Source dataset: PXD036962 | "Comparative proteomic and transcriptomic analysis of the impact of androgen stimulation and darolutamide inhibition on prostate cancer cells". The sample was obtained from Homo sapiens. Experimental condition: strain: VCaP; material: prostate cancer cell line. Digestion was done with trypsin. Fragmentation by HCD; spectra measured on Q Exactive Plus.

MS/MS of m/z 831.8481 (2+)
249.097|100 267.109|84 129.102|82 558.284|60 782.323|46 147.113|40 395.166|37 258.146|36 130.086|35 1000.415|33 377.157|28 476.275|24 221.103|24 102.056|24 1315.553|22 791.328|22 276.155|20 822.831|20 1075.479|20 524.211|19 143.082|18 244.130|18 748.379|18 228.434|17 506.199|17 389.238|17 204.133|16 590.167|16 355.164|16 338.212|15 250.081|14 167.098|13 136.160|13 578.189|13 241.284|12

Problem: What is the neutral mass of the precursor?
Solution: The m/z less the proton mass (1.00728), all multiplied by 2, is 1661.682 Da.

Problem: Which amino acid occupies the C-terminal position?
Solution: It is lysine (K).

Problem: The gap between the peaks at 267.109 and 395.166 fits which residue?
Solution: Subtraction gives 128.057, which matches the residue mass of glutamine (Q) (128.059).

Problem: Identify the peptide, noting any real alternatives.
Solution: {"EHQEM[Oxidation]DEGSQSLEK": "near certain"}

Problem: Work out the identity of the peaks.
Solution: a1 = 102.056 | y1-H2O = 129.102 | y1-NH3 = 130.086 | y1 = 147.113 | b2-H2O = 249.097 | y2-H2O = 258.146 | b2 = 267.109 | y2 = 276.155 | b3-H2O = 377.157 | y3 = 389.238 | b3 = 395.166 | y4 = 476.275 | b4-H2O = 506.199 | b4 = 524.211 | y7 = 748.379

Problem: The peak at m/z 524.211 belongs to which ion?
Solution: At m/z 524.211: b4, corresponding to the first 4 residues (EHQE), charge 1+.

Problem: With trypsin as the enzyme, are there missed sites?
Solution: Zero.

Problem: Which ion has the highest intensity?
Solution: You are looking at b2-H2O at m/z 249.097, which corresponds to the first 2 residues (EH), charge 1+ after loss of water.

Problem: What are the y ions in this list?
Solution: y1, y2, y3, y4 and y7.